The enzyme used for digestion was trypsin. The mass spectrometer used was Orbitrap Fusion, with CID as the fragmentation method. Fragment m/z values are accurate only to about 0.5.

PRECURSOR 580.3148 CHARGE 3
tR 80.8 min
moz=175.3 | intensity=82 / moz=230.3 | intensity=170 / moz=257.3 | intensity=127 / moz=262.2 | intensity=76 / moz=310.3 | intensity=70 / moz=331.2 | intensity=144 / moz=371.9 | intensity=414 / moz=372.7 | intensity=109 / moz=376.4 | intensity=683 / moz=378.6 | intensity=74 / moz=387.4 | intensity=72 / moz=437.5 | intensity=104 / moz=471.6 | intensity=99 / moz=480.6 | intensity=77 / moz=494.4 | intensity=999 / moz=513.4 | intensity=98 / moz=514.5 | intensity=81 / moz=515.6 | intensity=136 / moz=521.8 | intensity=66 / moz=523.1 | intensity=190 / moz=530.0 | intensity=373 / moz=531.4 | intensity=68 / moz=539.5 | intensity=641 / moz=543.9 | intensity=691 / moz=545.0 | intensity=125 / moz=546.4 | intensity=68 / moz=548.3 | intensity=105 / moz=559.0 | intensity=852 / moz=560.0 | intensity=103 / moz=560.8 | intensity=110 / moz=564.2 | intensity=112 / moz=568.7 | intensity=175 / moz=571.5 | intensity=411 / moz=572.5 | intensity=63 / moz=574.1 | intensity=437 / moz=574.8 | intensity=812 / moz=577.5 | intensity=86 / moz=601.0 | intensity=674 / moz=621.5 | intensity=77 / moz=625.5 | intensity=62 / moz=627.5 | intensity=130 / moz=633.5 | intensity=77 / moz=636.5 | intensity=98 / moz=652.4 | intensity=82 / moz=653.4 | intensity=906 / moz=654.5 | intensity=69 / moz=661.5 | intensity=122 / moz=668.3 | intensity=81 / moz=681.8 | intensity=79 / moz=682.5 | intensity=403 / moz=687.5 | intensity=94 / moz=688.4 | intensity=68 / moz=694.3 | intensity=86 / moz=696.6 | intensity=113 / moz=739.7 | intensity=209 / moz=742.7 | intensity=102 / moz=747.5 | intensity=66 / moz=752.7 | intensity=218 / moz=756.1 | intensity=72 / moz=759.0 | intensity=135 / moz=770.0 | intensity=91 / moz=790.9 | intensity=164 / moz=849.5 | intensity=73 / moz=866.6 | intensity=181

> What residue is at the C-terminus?
Lysine [K].

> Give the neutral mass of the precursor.
The value is 1737.923 Da, the product of (m/z − 1.00728) and 3.

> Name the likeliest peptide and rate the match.
(tmt)-IFHDMNVNYK(tmt), probability 99%

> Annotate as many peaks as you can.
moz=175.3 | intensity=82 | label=? / moz=230.3 | intensity=170 | label=? / moz=257.3 | intensity=127 | label=? / moz=262.2 | intensity=76 | label=? / moz=310.3 | intensity=70 | label=? / moz=331.2 | intensity=144 | label=? / moz=371.9 | intensity=414 | label=b4^2 / moz=372.7 | intensity=109 | label=? / moz=376.4 | intensity=683 | label=y1 / moz=378.6 | intensity=74 | label=? / moz=387.4 | intensity=72 | label=? / moz=437.5 | intensity=104 | label=b5^2 / moz=471.6 | intensity=99 | label=? / moz=480.6 | intensity=77 | label=? / moz=494.4 | intensity=999 | label=b6^2 / moz=513.4 | intensity=98 | label=? / moz=514.5 | intensity=81 | label=? / moz=515.6 | intensity=136 | label=? / moz=521.8 | intensity=66 | label=? / moz=523.1 | intensity=190 | label=? / moz=530.0 | intensity=373 | label=? / moz=531.4 | intensity=68 | label=? / moz=539.5 | intensity=641 | label=y2 / moz=543.9 | intensity=691 | label=b7^2 / moz=545.0 | intensity=125 | label=? / moz=546.4 | intensity=68 | label=? / moz=548.3 | intensity=105 | label=? / moz=559.0 | intensity=852 | label=? / moz=560.0 | intensity=103 | label=? / moz=560.8 | intensity=110 | label=? / moz=564.2 | intensity=112 | label=? / moz=568.7 | intensity=175 | label=? / moz=571.5 | intensity=411 | label=? / moz=572.5 | intensity=63 | label=? / moz=574.1 | intensity=437 | label=? / moz=574.8 | intensity=812 | label=prec-18^3 / moz=577.5 | intensity=86 | label=? / moz=601.0 | intensity=674 | label=b8^2 / moz=621.5 | intensity=77 | label=? / moz=625.5 | intensity=62 | label=y8^2 / moz=627.5 | intensity=130 | label=b3 / moz=633.5 | intensity=77 | label=? / moz=636.5 | intensity=98 | label=y3-17 / moz=652.4 | intensity=82 | label=? / moz=653.4 | intensity=906 | label=y3 / moz=654.5 | intensity=69 | label=y3 M+1 / moz=661.5 | intensity=122 | label=? / moz=668.3 | intensity=81 | label=? / moz=681.8 | intensity=79 | label=? / moz=682.5 | intensity=403 | label=b9^2 / moz=687.5 | intensity=94 | label=? / moz=688.4 | intensity=68 | label=? / moz=694.3 | intensity=86 | label=? / moz=696.6 | intensity=113 | label=? / moz=739.7 | intensity=209 | label=? / moz=742.7 | intensity=102 | label=? / moz=747.5 | intensity=66 | label=? / moz=752.7 | intensity=218 | label=? / moz=756.1 | intensity=72 | label=? / moz=759.0 | intensity=135 | label=? / moz=770.0 | intensity=91 | label=? / moz=790.9 | intensity=164 | label=? / moz=849.5 | intensity=73 | label=? / moz=866.6 | intensity=181 | label=y5